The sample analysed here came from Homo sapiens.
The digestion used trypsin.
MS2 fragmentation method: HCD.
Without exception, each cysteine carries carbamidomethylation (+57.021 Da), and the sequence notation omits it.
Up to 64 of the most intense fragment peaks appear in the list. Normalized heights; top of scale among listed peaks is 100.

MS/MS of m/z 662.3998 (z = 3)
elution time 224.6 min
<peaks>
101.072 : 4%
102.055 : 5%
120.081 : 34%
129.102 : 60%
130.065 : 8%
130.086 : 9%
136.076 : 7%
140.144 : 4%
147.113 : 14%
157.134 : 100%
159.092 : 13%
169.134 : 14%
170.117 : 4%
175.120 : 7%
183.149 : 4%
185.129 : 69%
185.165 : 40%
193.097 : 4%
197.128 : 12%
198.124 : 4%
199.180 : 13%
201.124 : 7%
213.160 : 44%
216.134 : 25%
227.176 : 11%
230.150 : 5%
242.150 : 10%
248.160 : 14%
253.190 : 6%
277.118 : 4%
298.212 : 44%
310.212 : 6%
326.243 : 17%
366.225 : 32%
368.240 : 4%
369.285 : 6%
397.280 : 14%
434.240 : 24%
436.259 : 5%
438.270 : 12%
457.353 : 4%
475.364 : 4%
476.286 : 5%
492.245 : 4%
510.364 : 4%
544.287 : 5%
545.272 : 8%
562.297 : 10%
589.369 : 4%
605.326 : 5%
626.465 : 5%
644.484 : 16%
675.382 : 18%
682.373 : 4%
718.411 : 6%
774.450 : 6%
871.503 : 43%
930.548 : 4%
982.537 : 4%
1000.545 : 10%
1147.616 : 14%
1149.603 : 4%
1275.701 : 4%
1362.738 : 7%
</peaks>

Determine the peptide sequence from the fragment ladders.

The uncharged mass of the precursor at m/z 662.3998 (3+) is 1984.178 Da.

Starting from water plus a proton (19.018), the y series reads from the C-terminus:
y1 147.113: +128.095 = K
y2 248.160: +101.047 = T
y3 434.240: +186.080 = W
y4 562.297: +128.057 = Q
y5 675.382: +113.085 = L/I
y6 774.450: +99.068 = V
y7 871.503: +97.053 = P
y8 1000.545: +129.042 = E
y9 1147.616: +147.071 = F
y10 1275.701: +128.085 = K
y11 1362.738: +87.037 = S
Intact peptide (MH+) less the final y ion: 622.45 = residues left unassigned

Series: b; read from: N-terminus; start: a proton (1.007):
b2 185.129: +184.122 = a gap, perhaps A + L/I
b3 298.212: +113.083 = L/I
b4 397.280: +99.068 = V
b5 510.364: +113.084 = L/I

Given the precursor mass, the b ion at 510.364 and the y ion at 1362.738 break bonds that are 113.09 apart: L/I

So far the sequence reads <184.122>LVLLSKFEPVLQWTK, with masses in place of the unread parts. L is written for L/I.

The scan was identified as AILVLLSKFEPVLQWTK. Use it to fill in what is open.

AI weighs 184.121, for the gap of 184.122.
The whole peptide comes to 1984.176 Da, against 1984.178 measured.

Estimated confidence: 0.99
Assigned peaks: immonium Q at 101.072, immonium E at 102.055, immonium F at 120.081, y1-H2O at 129.102, y1-NH3 at 130.086, y1 at 147.113, a2 at 157.134, immonium W at 159.092, internal PV-CO at 169.134, b2 at 185.129, internal LV-CO at 185.165, internal PV at 197.128, internal SK-H2O at 198.124, internal IL-CO at 199.180, internal LS at 201.124, internal LV at 213.160, internal SK at 216.134, internal IL at 227.176, y2-H2O at 230.150, internal LQ at 242.150, y2 at 248.160, internal FE at 277.118, b3 at 298.212, internal PVL at 310.212, internal ILV at 326.243, a4 at 369.285, b4 at 397.280, y3 at 434.240, y7++ at 436.259, internal PVLQ at 438.270, internal LSKF at 476.286, internal SKFE at 492.245, b5 at 510.364, y4-H2O at 544.287, y4-NH3 at 545.272, y4 at 562.297, y5 at 675.382, y6 at 774.450, y7 at 871.503, y8-H2O at 982.537, y8 at 1000.545, y9 at 1147.616, y10 at 1275.701, y11 at 1362.738